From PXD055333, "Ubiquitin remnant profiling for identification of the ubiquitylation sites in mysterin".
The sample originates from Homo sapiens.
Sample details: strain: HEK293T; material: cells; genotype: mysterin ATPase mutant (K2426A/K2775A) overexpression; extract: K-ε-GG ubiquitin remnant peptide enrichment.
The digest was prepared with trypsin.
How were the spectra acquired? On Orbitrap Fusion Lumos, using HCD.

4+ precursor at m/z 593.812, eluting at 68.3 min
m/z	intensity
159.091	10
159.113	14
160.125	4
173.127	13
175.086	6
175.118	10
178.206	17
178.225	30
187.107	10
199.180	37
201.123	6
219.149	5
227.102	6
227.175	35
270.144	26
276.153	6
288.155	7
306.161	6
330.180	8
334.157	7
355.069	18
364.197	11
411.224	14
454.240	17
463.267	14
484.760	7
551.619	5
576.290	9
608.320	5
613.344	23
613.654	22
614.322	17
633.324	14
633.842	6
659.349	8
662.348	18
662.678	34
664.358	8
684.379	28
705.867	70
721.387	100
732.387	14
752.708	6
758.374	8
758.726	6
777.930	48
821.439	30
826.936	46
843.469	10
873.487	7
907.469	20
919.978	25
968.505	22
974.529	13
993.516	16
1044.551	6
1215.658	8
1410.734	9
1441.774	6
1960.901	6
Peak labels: 705.867 is y13^2+; 826.936 is y14^2+; 662.678 is y16^3+; 821.439 is y7; 684.379 is y6; 270.144 is b3-H2O; 919.978 is y15^2+; 613.344 is y5; 613.654 is y15^3+; 968.505 is y8; 662.348 is y12^2+; 993.516 is y16^2+; 159.113 is a2; 411.224 is y7^2+; 173.127 is internal TV-CO; 159.091 is Imm-W; 187.107 is b2; 175.118 is y1; 1410.734 is y13; 576.290 is internal FWK(gg); 330.180 is internal K(gg)S; 334.157 is internal FW; 288.155 is b3; 484.760 is y8^2+; 201.123 is internal TV; 633.842 is y11^2+; 306.161 is internal FW-CO; 551.619 is y14^3+
Suggested sequence: VSTVFWK(gg)SGNALFHASTLHR
How sure: very strong
Monoisotopic mass: 2371.2185 Da | Backbone bonds with an ion: 13 of 19 | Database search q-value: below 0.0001 | Protein: Eukaryotic translation initiation factor 3 subunit A (EIF3A, Q14152) | Precursor neutral mass: 2371.219 Da | Order taken from the database: V1-S2, N10-L12, S16-H19